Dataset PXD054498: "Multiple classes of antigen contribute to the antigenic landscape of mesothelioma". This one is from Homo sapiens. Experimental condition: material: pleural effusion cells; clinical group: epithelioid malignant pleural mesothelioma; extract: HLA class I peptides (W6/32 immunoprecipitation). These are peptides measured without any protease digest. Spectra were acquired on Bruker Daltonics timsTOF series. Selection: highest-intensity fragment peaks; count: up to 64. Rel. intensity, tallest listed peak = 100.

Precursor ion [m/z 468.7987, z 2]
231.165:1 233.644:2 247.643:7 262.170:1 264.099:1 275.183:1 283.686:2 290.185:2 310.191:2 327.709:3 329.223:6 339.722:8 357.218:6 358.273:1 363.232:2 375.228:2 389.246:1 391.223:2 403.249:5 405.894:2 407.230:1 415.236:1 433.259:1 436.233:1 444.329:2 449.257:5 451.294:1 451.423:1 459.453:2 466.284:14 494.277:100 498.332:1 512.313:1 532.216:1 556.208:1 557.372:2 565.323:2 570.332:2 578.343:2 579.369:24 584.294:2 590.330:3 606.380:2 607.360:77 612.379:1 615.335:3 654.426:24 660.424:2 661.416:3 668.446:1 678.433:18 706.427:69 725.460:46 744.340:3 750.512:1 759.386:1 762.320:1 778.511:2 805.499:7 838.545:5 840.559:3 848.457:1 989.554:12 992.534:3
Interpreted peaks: 231.165 = y2, 557.372 = y5, 654.426 = y6, 607.360 = b6, 706.427 = b7, 805.499 = b8, 403.249 = b8^2, 590.330 = b6-17, 579.369 = a6, 678.433 = a7
Assignment: KPGPVQVVL, probability 98%
Formula: C44H77N11O11
Precursor error: +2.6 ppm
Intensity explained: 45%
Source protein: Atlastin-3 (ATL3, Q6DD88)
Residues: 23-31
Protein's organism: Homo sapiens